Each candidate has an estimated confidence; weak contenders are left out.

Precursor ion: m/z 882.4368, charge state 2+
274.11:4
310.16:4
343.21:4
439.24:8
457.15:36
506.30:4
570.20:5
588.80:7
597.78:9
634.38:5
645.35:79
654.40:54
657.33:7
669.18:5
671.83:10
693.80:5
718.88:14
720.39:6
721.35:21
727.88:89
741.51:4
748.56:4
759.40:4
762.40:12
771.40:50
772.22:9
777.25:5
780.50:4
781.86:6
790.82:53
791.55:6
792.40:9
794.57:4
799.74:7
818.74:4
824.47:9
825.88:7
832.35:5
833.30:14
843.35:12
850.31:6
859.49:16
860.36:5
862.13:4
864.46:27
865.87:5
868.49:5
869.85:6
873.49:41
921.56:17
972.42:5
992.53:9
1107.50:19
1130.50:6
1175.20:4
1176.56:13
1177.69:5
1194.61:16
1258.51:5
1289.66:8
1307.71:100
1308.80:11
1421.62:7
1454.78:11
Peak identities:
mz,ion
310.16,y3 +SGF
457.15,y4 +F
570.20,y5 +I
657.33,y6 +S
843.35,y8 +AD
972.42,y9 +E
1130.50,y11 +GT
1258.51,y12 +Q
1421.62,y13 +Y
343.21,b1 +(tmt)-I
506.30,b2 +Y
634.38,b3 +Q
792.40,b5 +GT
921.56,b6 +E
992.53,b7 +A
1107.50,b8 +D
1194.61,b9 +S
1307.71,b10 +I
1454.78,b11 +F
439.24,y4-H2O
1176.56,b9-H2O
1289.66,b10-H2O
873.49,prec-H2O^2
1308.80,b10 13C
Suggested sequence: (tmt)-IYQGTEADSIFSGF - confident
Modified residues: a TMT 6/10/11-plex tag on the N-terminus; Chemical formula: C78[13C]4H119N16[15N]O26; Precursor mass error: -1.5 ppm; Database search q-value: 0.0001; Protein match: Complement C1q subcomponent subunit A (C1qa, P31720); Position in protein: 226-239; Protein's organism: Rattus norvegicus

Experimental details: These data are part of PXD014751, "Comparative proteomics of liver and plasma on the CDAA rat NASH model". Organism(s): Rattus norvegicus. Sample conditions: strain: Han Wistar (RjHan:WI); time: 12 weeks on diet; diet: CDAA and CSAA animals mixed in one TMT plex. Digested with trypsin. Acquisition: CID on Orbitrap Fusion Lumos. Fragments were measured at unit resolution, so match them within 0.5 m/z.